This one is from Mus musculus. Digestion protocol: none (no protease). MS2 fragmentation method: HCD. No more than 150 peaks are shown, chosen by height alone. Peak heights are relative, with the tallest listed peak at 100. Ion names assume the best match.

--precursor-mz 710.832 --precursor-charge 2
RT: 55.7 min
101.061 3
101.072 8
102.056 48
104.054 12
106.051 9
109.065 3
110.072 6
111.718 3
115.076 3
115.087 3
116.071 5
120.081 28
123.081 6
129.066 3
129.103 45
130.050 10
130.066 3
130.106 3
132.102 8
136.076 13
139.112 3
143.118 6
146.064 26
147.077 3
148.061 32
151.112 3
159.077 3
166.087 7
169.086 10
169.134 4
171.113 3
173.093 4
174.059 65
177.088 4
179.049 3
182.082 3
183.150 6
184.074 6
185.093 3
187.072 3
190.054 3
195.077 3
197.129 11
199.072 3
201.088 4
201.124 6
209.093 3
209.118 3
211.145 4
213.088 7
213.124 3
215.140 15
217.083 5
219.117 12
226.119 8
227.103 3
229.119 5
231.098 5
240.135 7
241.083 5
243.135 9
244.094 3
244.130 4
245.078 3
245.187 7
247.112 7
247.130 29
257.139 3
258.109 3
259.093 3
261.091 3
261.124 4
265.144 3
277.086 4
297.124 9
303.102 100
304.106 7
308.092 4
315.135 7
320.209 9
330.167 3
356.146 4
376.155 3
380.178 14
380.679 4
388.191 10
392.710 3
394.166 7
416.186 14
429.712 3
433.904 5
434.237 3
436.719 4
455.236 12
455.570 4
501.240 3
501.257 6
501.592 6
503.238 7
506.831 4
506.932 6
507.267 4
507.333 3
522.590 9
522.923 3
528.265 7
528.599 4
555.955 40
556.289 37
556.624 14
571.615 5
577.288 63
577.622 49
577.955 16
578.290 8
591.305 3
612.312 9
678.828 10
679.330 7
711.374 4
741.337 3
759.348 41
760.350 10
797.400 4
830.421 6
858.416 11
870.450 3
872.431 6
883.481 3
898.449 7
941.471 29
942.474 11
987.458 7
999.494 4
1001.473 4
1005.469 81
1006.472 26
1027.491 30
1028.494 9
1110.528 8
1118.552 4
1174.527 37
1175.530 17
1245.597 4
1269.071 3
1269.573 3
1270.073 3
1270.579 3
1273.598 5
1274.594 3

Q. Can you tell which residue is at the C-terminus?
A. Glutamate (E)

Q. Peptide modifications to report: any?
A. Yes, the peptide carries acetylation on the N-terminus and oxidation on M9.

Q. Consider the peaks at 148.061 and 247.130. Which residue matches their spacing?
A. The interval measures 99.069 and matches valine (V), residue mass 99.068.

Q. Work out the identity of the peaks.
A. [(101.072, "immonium Q"), (102.056, "immonium E"), (104.054, "immonium M"), (130.050, "y_1-H2O"), (146.064, "a_1"), (148.061, "y_1"), (174.059, "b_1"), (229.119, "y_2-H2O"), (247.130, "y_2"), (303.102, "b_2"), (304.106, "b_2 isotope"), (330.167, "y_3-CH4SO"), (376.155, "y_3-H2O"), (388.191, "a_3"), (394.166, "y_3"), (416.186, "b_3"), (503.238, "y_8^2"), (612.312, "int. PRQTE"), (678.828, "p-CH4SO^2"), (679.330, "p-CH4SO^2 isotope"), (759.348, "int. PRQTEM(ox)"), (760.350, "int. PRQTEM(ox) isotope"), (797.400, "b_6"), (870.450, "a_7"), (898.449, "b_7"), (941.471, "y_8-CH4SO"), (942.474, "y_8-CH4SO isotope"), (987.458, "y_8-H2O"), (999.494, "a_8"), (1005.469, "y_8"), (1006.472, "y_8 isotope"), (1027.491, "b_8"), (1028.494, "b_8 isotope"), (1110.528, "b_9-CH4SO"), (1118.552, "y_9"), (1174.527, "b_9"), (1175.530, "b_9 isotope"), (1245.597, "a_10"), (1273.598, "b_10"), (1274.594, "b_10 isotope")]

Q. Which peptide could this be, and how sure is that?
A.
1. (ac)-MEIPRQTEM(ox)VE (confidence 99%)

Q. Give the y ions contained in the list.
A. y1, y2, y3, y8 and y9.

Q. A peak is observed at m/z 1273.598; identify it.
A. The peak at m/z 1273.598 is assigned to b_10, which represents the first 10 residues (MEIPRQTEMV), charge 1+.